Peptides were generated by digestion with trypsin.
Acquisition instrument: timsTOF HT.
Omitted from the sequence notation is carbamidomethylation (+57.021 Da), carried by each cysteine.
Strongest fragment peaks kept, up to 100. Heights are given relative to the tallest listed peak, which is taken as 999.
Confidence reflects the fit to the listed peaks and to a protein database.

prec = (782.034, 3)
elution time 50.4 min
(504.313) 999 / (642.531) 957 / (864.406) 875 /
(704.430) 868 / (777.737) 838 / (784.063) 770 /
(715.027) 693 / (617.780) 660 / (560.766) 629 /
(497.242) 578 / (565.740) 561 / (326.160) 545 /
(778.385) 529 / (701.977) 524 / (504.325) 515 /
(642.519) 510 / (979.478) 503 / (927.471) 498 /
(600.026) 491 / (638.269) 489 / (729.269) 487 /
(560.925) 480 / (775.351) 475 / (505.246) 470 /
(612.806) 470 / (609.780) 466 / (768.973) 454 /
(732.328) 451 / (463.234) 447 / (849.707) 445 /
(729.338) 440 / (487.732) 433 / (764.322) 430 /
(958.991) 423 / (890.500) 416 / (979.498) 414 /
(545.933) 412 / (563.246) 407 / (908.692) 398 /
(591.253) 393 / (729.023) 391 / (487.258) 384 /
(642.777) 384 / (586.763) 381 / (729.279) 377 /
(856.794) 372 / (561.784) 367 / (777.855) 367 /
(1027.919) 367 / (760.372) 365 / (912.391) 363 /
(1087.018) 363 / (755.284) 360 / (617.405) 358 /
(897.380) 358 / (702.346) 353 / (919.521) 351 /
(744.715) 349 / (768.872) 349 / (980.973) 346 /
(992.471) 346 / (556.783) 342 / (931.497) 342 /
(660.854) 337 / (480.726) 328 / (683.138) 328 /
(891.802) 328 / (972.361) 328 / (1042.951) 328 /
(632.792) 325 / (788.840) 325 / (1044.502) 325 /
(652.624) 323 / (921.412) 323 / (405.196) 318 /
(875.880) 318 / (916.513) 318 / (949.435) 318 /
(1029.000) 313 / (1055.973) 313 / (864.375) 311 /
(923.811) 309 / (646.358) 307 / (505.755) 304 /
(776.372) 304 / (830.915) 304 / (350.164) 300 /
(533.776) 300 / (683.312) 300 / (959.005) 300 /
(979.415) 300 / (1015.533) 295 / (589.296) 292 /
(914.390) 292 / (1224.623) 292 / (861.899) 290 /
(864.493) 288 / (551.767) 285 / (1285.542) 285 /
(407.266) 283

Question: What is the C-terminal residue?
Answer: Lysine, K.

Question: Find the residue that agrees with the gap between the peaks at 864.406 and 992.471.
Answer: A residue mass of 128.059, that of glutamine (Q), matches the observed gap of 128.065.

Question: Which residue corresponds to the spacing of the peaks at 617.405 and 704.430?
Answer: Taking the difference yields 87.025, in agreement with serine (S), residue mass 87.032.

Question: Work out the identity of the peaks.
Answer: [(350.164, "b(6)-H2O²⁺"), (407.266, "y(3)"), (487.258, "b(4)"), (487.732, "b(8)-H2O²⁺"), (504.313, "y(4)"), (551.767, "b(9)-H2O²⁺"), (560.766, "b(9)²⁺"), (617.405, "y(5)"), (617.780, "b(10)²⁺"), (683.312, "b(11)²⁺"), (704.430, "y(6)"), (732.328, "y(12)-NH3²⁺"), (776.372, "precursor-NH3³⁺"), (864.406, "b(7)"), (912.391, "b(15)-NH3²⁺"), (979.498, "y(8)"), (992.471, "b(8)"), (1042.951, "b(17)²⁺")]

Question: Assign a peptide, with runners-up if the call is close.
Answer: KTQETEFQQNMDCSLPFLK, very strong

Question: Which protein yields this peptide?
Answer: Transcription regulator TrmB N-terminal domain-containing protein (NEF87_003778, A0ABY6HVX3), residues 92 to 110.

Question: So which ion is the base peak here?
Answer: The ion y(4) accounts for m/z 504.313: the last 4 residues (PFLK), charge 1+.

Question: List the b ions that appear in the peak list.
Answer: b4, b7, b8, b9, b10, b11 and b17.